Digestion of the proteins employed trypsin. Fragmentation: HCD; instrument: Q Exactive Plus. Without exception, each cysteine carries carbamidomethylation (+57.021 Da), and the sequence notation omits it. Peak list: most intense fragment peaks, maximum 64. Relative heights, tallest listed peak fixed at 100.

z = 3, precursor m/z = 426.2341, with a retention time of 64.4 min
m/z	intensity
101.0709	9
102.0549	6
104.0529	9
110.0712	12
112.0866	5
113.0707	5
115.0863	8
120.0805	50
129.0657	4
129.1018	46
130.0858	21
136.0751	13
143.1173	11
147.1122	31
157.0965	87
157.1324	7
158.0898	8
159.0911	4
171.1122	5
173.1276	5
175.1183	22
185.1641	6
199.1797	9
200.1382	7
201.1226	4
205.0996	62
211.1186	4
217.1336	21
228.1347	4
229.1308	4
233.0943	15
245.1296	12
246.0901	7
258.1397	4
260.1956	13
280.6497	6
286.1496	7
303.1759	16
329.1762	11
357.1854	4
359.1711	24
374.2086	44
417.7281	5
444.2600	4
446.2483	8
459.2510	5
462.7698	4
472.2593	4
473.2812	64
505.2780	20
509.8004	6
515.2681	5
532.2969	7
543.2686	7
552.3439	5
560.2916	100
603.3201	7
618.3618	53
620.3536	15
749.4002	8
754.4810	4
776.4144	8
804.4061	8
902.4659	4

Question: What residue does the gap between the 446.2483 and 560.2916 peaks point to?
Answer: The gap is 114.0433, which matches asparagine (N), residue mass 114.0429.

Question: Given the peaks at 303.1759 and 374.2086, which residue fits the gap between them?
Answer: The gap comes to 71.0327. The residue that fits is alanine (A), residue mass 71.0371.

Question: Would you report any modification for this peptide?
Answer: No, there is none to report.

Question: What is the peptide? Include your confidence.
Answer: ARFANPFVAGAR
Confidence in the match: high

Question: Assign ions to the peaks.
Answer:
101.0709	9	?
102.0549	6	?
104.0529	9	?
110.0712	12	?
112.0866	5	immonium R-17
113.0707	5	?
115.0863	8	?
120.0805	50	immonium F
129.0657	4	?
129.1018	46	?
130.0858	21	?
136.0751	13	?
143.1173	11	?
147.1122	31	?
157.0965	87	?
157.1324	7	?
158.0898	8	y1-17
159.0911	4	?
171.1122	5	?
173.1276	5	?
175.1183	22	y1
185.1641	6	?
199.1797	9	?
200.1382	7	?
201.1226	4	?
205.0996	62	?
211.1186	4	b2-17
217.1336	21	?
228.1347	4	int(VAG)
229.1308	4	y2-17
233.0943	15	?
245.1296	12	?
246.0901	7	?
258.1397	4	?
260.1956	13	?
280.6497	6	b5^2+
286.1496	7	y3-17
303.1759	16	y3
329.1762	11	b6^2+
357.1854	4	y4-17
359.1711	24	int(NPF)
374.2086	44	y4
417.7281	5	?
444.2600	4	?
446.2483	8	b4
459.2510	5	?
462.7698	4	?
472.2593	4	?
473.2812	64	y5
505.2780	20	?
509.8004	6	?
515.2681	5	?
532.2969	7	a5
543.2686	7	b5-17
552.3439	5	?
560.2916	100	b5
603.3201	7	y11^2+
618.3618	53	?
620.3536	15	y6
749.4002	8	?
754.4810	4	?
776.4144	8	a7
804.4061	8	b7
902.4659	4	?